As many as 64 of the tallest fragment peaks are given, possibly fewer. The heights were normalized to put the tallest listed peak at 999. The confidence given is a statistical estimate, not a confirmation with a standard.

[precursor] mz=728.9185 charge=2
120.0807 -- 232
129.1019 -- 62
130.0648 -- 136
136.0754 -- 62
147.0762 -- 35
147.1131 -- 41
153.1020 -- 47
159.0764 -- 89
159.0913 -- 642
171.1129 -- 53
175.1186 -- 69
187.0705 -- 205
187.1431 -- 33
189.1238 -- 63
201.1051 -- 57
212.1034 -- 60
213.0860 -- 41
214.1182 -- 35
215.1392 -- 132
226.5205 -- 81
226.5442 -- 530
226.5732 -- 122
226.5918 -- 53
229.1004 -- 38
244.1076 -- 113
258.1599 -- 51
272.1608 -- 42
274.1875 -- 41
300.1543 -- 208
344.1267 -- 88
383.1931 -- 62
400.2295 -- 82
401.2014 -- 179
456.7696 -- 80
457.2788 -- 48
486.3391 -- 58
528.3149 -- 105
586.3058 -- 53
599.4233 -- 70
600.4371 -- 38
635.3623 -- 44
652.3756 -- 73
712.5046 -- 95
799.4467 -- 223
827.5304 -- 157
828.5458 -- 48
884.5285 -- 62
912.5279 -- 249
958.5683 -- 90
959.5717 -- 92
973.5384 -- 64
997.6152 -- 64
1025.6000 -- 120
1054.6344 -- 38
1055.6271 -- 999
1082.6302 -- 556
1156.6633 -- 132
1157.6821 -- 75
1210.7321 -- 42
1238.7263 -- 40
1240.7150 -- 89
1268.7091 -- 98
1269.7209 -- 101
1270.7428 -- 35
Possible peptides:
* RGELPVFILGWVA: 0.99
Modifications: none | Precursor error: -0.9 ppm | Bond coverage: 6 of 12 | Protein's organism: Fervidobacterium pennivorans | Neutral mass: 1455.822 Da | Specificity: one end was not made by the enzyme
Annotated peaks:
120.0807: Imm-F
159.0913: Imm-W
171.1129: y2-H2O
189.1238: y2
300.1543: internal GEL
400.2295: b7^2+
456.7696: b8^2+
457.2788: internal LPVF
635.3623: b6-NH3
652.3756: b6
799.4467: b7
884.5285: a8
912.5279: b8
997.6152: a9
1025.6000: b9
1054.6344: a10
1082.6302: b10
1240.7150: a11
1268.7091: b11
1269.7209: b11 isotope

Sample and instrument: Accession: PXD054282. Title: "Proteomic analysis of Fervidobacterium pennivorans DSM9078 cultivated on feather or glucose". Origin (species): Fervidobacterium pennivorans DSM 9078. Experimental condition: strain: DSM 9078; genome: CP003260. Enzyme: trypsin. Spectra from Orbitrap Exploris 480.